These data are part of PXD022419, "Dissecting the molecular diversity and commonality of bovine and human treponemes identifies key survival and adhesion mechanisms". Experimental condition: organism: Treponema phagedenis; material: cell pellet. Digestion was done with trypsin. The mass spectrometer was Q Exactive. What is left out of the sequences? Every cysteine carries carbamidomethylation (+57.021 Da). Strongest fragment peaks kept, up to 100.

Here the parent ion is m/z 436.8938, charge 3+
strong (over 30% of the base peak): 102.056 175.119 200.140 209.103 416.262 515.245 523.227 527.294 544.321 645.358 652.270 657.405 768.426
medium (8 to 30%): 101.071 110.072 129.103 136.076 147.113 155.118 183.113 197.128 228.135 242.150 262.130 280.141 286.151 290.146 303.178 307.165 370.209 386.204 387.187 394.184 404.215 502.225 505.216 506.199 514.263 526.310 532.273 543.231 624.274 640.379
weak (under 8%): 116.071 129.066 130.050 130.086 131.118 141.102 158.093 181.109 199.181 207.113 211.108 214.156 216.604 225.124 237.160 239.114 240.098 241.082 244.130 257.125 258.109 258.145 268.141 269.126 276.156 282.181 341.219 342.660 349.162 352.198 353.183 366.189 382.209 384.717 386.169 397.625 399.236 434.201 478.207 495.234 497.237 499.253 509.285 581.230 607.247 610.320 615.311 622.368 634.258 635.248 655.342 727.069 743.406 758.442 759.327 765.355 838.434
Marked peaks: {"y1 +R": 175.119, "y2 +Q": 303.178, "y3 +L": 416.262, "y4 +Q": 544.321, "y5 +L": 657.405, "b2 +HA": 209.103, "b3 +A": 280.141, "b4 +N": 394.184, "b5 +E": 523.227, "b6 +E": 652.270, "b7 +L": 765.355, "y1-NH3": 158.093, "y2-NH3": 286.151, "y3-NH3": 399.236, "y4-H2O": 526.310, "y4-NH3": 527.294, "y5-NH3": 640.379, "b3-H2O": 262.130, "b5-H2O": 505.216, "b5-NH3": 506.199, "b6-H2O": 634.258, "b6-NH3": 635.248, "b9-NH3++": 495.234, "a2": 181.109, "a4": 366.189, "a6": 624.274, "LQ-CO internal": 214.156, "LQ internal": 242.150, "AAN internal": 257.125, "QLQ internal": 370.209, "AANE internal": 386.169, "imm. Q": 101.071, "imm. E": 102.056, "imm. H": 110.072}
Plausible peptides:
1. HAANEELQLQR: 0.99
Modifications: none
Calculated mass: 1307.6582 Da
Explained intensity: 51%
Bond coverage: 9 of 10
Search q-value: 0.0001
Protein: Band 7 domain-containing protein (FUT82_07710, A0A0B7H018)
Location: 235-245
Neutral mass: 1307.660 Da
Residues the ladder does not order: H1-A2
Likely co-fragmented peptide: NLLQQEK/2 at m/z 436.75, with y1 147.113, b2 228.135, y2 276.156, b3 341.219, y3 404.215, y4 532.273, y5 645.358, y6 758.442